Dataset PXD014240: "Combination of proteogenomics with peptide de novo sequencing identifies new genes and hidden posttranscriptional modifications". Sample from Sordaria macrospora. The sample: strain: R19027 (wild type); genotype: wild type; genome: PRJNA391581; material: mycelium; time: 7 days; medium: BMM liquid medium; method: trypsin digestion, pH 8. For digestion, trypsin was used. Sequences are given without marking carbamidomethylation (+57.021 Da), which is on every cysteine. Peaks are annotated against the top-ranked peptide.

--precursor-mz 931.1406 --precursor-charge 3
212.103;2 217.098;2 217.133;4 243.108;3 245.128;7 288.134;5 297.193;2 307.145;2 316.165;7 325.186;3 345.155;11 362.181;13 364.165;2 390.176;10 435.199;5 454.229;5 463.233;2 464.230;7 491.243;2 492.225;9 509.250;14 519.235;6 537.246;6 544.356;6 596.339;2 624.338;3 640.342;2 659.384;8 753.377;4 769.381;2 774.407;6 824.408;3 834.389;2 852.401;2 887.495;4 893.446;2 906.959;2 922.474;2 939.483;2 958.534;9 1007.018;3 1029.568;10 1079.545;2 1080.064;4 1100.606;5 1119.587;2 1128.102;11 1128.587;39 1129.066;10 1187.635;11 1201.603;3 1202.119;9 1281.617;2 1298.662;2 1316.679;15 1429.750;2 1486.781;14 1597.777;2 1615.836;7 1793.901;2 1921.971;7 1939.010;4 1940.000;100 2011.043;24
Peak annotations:
544.36: y4
659.38: y5 +D
774.41: y6 +D
887.50: y7 +L
958.53: y8 +A
1029.57: y9 +A
1100.61: y10 +A
1187.64: y11 +S
1316.68: y12 +E
1429.75: y13 +I
1486.78: y14 +G
1615.84: y15 +E
1940.00: y19
2011.04: y20 +A
1079.55: y21^2 +F
1128.10: y22^2 +P
1201.60: y23^2 +F
243.11: b4
390.18: b5 +F
537.25: b6 +F
852.40: b9 +PFA
1298.66: y12-18
1921.97: y19-18
1119.59: y22-17^2
519.24: b6-18
834.39: b9-18
362.18: a5
509.25: a6
824.41: a9
212.10: int PGG
217.13: int FP-28
245.13: int FP
316.17: int PFA
325.19: int PGGL
454.23: int PGGLE
463.23: int FPFA
Putative peptide: GGAGFFPFAPGGLEGIESAAALDDQLRK
Conf.: firm, 99%
Mods: none
Calculated monoisotopic mass: 2790.3977 Da
Bond coverage: 18 of 27
Precursor neutral mass: 2790.400 Da
Order not shown by the fragments: G1-G4, P10-L13, Q25-K28